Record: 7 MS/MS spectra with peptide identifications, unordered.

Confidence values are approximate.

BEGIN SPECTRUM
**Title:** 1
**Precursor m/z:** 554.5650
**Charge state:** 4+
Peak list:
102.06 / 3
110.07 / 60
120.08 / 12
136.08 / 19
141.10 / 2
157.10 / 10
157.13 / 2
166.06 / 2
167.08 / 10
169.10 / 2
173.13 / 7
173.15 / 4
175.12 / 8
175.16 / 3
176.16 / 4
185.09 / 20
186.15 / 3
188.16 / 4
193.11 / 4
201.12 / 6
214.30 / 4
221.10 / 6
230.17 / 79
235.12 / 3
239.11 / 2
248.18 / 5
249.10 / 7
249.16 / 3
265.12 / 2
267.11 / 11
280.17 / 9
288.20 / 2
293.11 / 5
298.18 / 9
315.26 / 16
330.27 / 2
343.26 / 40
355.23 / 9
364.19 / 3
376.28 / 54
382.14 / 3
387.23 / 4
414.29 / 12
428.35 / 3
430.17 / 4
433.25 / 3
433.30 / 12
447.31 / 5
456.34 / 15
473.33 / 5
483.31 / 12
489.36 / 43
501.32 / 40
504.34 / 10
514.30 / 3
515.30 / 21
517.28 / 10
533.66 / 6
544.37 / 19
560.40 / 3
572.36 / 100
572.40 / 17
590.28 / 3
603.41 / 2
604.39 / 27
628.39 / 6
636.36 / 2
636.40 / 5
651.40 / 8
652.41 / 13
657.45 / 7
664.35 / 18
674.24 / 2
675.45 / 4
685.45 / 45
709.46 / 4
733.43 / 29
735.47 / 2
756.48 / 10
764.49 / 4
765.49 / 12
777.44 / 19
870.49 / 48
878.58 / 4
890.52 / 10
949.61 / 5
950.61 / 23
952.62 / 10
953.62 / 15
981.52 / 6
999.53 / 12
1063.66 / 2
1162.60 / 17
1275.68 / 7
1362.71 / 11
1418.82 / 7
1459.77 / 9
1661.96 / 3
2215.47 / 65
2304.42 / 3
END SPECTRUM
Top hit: [TMT6plex]-LASALAPSIYEHEDIK[TMT6plex] [99%]
Ions assigned:
ion	m/z
immonium E	102.06
immonium H	110.07
immonium Y	136.08
int AP-CO	141.10
int PS-CO	157.10
int PS-H2O	167.08
int AP	169.10
int SI-CO	173.13
int PS	185.09
int SI	201.12
whole tag	230.17
int EH-CO	239.11
int EH-H2O	249.10
int YE-CO	265.12
int EH	267.11
int PSI-H2O	280.17
int YE	293.11
int PSI	298.18
a1	315.26
b1	343.26
int SIY	364.19
y1	376.28
int HED	382.14
b2	414.29
int YEH	430.17
a3	473.33
b3-H2O	483.31
y2	489.36
b3	501.32
a4	544.37
b4	572.36
int PSIYE	590.28
y3	604.39
a5	657.45
b5	685.45
y4	733.43
b6	756.48
y5	870.49
y6-H2O	981.52
y6	999.53
y7	1162.60
y8	1275.68
y9	1362.71
y10	1459.77

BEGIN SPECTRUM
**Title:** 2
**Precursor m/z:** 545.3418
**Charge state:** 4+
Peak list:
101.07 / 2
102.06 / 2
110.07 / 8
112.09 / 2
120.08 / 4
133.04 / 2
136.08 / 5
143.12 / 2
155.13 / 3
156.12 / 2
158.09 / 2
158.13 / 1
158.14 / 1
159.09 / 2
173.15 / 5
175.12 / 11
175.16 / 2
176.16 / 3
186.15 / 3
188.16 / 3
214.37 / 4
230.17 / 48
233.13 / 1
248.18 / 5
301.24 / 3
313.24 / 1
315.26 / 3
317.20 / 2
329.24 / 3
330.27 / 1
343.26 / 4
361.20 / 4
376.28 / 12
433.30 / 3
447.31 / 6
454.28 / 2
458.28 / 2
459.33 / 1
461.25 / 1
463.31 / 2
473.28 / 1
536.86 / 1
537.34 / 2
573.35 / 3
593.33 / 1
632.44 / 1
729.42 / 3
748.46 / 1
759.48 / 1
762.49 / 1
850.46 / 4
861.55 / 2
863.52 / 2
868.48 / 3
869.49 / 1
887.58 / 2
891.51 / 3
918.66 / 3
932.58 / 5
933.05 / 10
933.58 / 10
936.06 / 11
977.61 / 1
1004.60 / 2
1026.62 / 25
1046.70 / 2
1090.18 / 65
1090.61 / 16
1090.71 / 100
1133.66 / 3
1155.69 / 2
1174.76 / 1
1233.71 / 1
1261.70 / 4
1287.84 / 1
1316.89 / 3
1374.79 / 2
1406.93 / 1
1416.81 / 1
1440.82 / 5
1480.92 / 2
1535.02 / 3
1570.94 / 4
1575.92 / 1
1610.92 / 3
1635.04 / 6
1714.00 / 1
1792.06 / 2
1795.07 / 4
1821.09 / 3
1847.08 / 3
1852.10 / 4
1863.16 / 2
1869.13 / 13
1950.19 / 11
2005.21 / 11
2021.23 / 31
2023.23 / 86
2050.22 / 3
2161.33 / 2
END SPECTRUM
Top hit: [TMT6plex]-SGC[Carbamidomethyl]K[TMT6plex]LQELK[TMT6plex]AK[TMT6plex] [90%]
Ions assigned:
ion	m/z
immonium Q	101.07
immonium E	102.06
immonium C(cam)	133.04
whole tag	230.17
b1	317.20
y1	376.28
y2	447.31
y4^2	459.33
a4	863.52
b4	891.51
b5	1004.60
y5	1046.70
y6	1174.76
a7	1233.71
b7	1261.70
y7	1287.84
b8	1374.79

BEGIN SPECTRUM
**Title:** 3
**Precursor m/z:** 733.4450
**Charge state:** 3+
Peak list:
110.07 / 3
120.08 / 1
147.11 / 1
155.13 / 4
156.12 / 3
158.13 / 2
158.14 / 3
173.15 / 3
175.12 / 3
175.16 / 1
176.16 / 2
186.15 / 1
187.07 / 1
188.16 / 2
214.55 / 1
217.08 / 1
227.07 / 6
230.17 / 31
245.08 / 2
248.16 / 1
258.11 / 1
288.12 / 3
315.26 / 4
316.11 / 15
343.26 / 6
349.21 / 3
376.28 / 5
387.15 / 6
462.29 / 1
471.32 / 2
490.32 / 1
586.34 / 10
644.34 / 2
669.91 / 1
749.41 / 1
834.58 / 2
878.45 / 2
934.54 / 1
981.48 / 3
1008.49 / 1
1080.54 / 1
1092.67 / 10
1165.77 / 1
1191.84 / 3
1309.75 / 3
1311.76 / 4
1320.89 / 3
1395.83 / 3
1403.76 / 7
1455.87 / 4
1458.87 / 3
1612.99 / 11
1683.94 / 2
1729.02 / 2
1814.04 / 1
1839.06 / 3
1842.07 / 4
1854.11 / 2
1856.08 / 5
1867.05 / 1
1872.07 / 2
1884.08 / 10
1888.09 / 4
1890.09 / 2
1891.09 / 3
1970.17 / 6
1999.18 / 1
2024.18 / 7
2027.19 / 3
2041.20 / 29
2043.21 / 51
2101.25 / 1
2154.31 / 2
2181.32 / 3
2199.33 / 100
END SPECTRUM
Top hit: [TMT6plex]-LQDYEEK[TMT6plex]TK[TMT6plex]K[TMT6plex] [90%]
Ions assigned:
ion	m/z
whole tag	230.17
a1	315.26
b1	343.26
y1	376.28
b2	471.32
b3	586.34
b4	749.41
y3	834.58
b5	878.45
y4	1191.84
y5	1320.89
y7	1612.99
y9-NH3	1839.06
y9	1856.08

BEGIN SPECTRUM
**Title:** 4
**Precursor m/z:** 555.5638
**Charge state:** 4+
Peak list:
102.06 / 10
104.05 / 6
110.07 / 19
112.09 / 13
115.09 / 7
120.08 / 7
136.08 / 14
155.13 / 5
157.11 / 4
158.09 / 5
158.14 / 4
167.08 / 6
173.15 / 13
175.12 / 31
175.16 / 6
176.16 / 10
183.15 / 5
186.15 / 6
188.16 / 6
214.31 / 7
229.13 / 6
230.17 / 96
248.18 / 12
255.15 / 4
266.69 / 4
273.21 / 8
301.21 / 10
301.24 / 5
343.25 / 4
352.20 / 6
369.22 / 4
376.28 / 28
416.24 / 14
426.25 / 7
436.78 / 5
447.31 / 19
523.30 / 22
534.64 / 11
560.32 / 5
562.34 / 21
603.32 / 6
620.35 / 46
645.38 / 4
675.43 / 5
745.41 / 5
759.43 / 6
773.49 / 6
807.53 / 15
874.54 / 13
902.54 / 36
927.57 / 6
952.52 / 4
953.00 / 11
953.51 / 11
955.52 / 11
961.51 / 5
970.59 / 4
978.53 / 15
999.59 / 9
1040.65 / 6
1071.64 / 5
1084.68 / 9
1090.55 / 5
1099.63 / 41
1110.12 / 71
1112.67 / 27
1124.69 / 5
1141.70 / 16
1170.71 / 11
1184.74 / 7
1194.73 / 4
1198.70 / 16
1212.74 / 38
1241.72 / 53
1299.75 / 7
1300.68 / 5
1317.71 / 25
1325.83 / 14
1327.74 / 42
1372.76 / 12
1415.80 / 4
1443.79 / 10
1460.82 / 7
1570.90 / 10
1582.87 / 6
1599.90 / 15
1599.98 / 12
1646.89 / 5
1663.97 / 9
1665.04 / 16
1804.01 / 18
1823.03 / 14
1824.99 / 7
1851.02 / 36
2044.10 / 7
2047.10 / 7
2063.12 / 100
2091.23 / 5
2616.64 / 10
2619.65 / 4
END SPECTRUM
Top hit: [TMT6plex]-ADK[TMT6plex]EPLEMARPPGPPR [99%]
Ions assigned:
ion	m/z
immonium E	102.06
immonium M	104.05
immonium R-NH3	112.09
y1-H2O	157.11
y1-NH3	158.09
y1	175.12
whole tag	230.17
y2-NH3	255.15
a1	273.21
b1	301.21
y3-NH3	352.20
y3	369.22
b2	416.24
y4	426.25
y5	523.30
y6-NH3	603.32
y6	620.35
y7-NH3	759.43
b3	773.49
a4	874.54
b4	902.54
y9-NH3	961.51
y9	978.53
b5	999.59
a6	1084.68
y10-NH3	1090.55
p^2	1110.12
b6	1112.67
b7	1241.72
y12-NH3	1300.68
y12	1317.71
b8	1372.76
a9	1415.80
b9	1443.79
b10-NH3	1582.87
b10	1599.90
y14	1804.01
a13	1823.03
b13	1851.02

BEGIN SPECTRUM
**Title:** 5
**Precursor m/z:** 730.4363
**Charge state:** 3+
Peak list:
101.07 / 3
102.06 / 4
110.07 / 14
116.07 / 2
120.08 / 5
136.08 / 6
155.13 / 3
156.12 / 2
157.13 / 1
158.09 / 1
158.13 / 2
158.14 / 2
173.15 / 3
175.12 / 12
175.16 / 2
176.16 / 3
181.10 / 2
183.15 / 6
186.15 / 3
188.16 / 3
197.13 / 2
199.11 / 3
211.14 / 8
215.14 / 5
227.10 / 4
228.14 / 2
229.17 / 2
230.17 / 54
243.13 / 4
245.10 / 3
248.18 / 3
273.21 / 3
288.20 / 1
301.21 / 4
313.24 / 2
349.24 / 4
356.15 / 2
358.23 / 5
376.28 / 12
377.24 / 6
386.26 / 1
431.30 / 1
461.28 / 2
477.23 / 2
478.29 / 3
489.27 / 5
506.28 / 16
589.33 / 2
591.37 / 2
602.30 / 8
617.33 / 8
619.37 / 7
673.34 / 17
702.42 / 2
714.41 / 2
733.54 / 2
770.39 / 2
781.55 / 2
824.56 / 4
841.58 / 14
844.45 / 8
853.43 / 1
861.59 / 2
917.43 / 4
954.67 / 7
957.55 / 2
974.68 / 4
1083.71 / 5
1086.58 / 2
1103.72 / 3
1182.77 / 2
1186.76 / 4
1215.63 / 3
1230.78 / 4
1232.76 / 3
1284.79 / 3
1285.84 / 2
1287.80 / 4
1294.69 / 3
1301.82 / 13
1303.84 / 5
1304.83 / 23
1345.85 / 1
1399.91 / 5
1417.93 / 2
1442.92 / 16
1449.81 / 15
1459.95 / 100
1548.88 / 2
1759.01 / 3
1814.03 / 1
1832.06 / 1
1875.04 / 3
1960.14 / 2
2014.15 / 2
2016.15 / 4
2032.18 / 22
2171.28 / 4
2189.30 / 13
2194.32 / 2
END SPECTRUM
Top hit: [TMT6plex]-AGMQLNLEELQK[TMT6plex]K[TMT6plex] [90%]
Ions assigned:
ion	m/z
immonium Q	101.07
immonium E	102.06
whole tag	230.17
a1	273.21
b1	301.21
b2	358.23
y1	376.28
y3^2	431.30
a3	461.28
b3	489.27
a4	589.33
b4	617.33
y2	733.54
b6	844.45
y3	861.59
b7	957.55
y4	974.68
b8	1086.58
y5	1103.72
b9	1215.63
y6	1232.76
y7	1345.85
b12	1814.03
p	2189.30

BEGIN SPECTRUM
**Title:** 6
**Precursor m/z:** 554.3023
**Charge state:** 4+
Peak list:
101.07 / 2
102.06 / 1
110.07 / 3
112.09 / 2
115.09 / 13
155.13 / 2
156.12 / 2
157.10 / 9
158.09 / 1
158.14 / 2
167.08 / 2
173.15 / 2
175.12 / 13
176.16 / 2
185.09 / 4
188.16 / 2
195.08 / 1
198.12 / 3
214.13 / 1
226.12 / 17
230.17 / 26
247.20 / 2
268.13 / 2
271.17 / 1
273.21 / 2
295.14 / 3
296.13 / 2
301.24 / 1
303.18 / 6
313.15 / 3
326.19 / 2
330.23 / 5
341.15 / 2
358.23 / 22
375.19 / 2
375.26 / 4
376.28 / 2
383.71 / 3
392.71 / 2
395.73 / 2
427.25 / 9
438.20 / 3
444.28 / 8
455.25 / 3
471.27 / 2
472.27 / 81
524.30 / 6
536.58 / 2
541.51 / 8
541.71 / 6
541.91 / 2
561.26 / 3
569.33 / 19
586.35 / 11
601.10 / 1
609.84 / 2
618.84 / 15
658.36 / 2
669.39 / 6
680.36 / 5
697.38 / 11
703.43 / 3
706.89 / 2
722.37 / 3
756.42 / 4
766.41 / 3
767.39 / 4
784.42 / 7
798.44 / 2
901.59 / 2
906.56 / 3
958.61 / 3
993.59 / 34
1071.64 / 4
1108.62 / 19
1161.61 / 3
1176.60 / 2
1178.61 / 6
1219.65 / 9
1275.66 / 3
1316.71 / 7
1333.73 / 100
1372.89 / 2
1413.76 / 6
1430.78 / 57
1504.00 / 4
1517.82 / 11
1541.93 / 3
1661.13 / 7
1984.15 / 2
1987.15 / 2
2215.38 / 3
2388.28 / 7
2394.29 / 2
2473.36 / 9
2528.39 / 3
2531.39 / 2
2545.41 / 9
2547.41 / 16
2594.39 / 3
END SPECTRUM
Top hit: [TMT6plex]-QNPQSPPQDSSVTSK[TMT6plex]R [99%]
Ions assigned:
ion	m/z
immonium Q	101.07
immonium R-NH3	112.09
int SP-CO	157.10
y1-NH3	158.09
int SP-H2O	167.08
y1	175.12
int SP	185.09
int PQ-CO	198.12
int PQ	226.12
whole tag	230.17
int PQS-H2O	295.14
int PQS	313.15
a1	330.23
int PQD	341.15
b1	358.23
int PPQD	438.20
a2	444.28
b2-NH3	455.25
b2	472.27
b3	569.33
y9-H2O^2	609.84
y9^2	618.84
y10-H2O^2	658.36
a4	669.39
b4-NH3	680.36
b4	697.38
y4-NH3	703.43
y11-H2O^2	706.89
a5	756.42
b5-H2O	766.41
b5-NH3	767.39
b5	784.42
y6	906.56
y7	993.59
y8	1108.62
y9-NH3	1219.65
y10-NH3	1316.71
y10	1333.73
y11-NH3	1413.76
y11	1430.78
y12	1517.82

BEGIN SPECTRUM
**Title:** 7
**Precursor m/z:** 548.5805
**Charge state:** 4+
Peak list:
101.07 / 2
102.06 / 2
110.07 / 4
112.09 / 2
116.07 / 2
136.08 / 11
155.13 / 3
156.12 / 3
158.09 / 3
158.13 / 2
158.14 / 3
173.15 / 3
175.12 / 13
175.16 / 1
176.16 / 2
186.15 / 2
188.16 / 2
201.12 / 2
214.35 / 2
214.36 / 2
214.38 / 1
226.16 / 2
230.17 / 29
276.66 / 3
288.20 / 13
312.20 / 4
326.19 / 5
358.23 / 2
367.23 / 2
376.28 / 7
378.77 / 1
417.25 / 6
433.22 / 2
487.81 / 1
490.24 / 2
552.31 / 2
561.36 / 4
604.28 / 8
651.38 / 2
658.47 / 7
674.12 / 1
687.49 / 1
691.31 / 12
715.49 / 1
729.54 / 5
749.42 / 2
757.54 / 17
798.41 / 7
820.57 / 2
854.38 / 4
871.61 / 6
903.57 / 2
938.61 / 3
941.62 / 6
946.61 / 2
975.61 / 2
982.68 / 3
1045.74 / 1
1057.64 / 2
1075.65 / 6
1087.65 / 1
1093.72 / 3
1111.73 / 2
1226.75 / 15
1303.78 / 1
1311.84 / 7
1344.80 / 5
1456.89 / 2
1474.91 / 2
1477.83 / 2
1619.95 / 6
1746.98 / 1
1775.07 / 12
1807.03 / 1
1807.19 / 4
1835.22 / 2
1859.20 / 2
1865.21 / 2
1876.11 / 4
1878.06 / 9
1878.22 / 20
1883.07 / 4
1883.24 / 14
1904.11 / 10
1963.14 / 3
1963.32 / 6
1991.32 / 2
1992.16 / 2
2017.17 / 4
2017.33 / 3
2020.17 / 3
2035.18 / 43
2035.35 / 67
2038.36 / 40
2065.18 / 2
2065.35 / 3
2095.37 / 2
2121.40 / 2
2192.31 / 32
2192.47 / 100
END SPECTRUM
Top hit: [TMT6plex]-QK[TMT6plex]TSATVQK[TMT6plex]DELR [90%]
Ions assigned:
ion	m/z
immonium Q	101.07
immonium E	102.06
immonium R-NH3	112.09
y1-NH3	158.09
y1	175.12
whole tag	230.17
y2	288.20
b1	358.23
y3	417.25
b5^2	487.81
a2	687.49
b2	715.49
b4	903.57
b6-H2O	1057.64
b6	1075.65
b10	1775.07
a11	1876.11
b11	1904.11

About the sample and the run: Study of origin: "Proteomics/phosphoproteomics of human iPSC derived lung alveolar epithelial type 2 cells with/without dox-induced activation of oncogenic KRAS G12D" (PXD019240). Species of origin: Homo sapiens. The peptides come from proteins digested with trypsin. Instrument = Q Exactive HF-X. Peaks come from MaxQuant's processed lists, in which most multiply charged fragments are given as 1+.